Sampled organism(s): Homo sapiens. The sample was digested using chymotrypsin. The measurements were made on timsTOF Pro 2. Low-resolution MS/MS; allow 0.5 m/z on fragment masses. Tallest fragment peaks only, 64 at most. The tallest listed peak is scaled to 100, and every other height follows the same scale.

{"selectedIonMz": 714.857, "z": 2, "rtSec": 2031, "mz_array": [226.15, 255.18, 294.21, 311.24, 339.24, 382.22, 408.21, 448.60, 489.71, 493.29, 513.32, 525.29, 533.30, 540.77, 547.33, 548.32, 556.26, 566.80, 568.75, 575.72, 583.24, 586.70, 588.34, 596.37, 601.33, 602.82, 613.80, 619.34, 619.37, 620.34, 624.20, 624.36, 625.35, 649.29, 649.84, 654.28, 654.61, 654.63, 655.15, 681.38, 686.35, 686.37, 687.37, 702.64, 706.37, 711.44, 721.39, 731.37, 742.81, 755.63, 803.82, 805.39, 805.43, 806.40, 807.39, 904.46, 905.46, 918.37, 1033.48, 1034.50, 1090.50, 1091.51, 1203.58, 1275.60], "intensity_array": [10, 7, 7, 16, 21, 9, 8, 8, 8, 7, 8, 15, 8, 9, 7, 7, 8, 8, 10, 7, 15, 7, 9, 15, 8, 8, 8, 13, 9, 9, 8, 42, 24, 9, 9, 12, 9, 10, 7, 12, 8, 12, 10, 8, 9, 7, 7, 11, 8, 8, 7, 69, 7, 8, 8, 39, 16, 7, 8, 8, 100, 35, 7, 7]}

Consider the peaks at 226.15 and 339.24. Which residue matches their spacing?
The gap comes to 113.09. The residue that fits is leucine or isoleucine (L/I), residue mass 113.08.

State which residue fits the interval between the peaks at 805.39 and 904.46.
The match is valine (V): gap 99.07, residue mass 99.07.

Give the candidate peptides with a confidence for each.
GPALGEVGEAMREL
Confidence in the match: 99%

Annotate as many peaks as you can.
548.32 y(4)
619.34 y(5)
805.39 y(7)
904.46 y(8)
1033.48 y(9)
1090.50 y(10)
1203.58 y(11)
686.37 y(13)(2+)
226.15 b(3)
339.24 b(4)
525.29 b(6)
624.36 b(7)
681.38 b(8)
649.29 b(13)(2+)
601.33 y(5)-H2O
731.37 y(6)-NH3
311.24 a(4)
596.37 a(7)
905.46 y(8)+i
1091.51 y(10)+i

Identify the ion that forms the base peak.
For m/z 1090.50, the assignment is y(10): the last 10 residues (GEVGEAMREL), charge 1+.

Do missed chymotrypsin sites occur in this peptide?
The peptide has 1, after L4.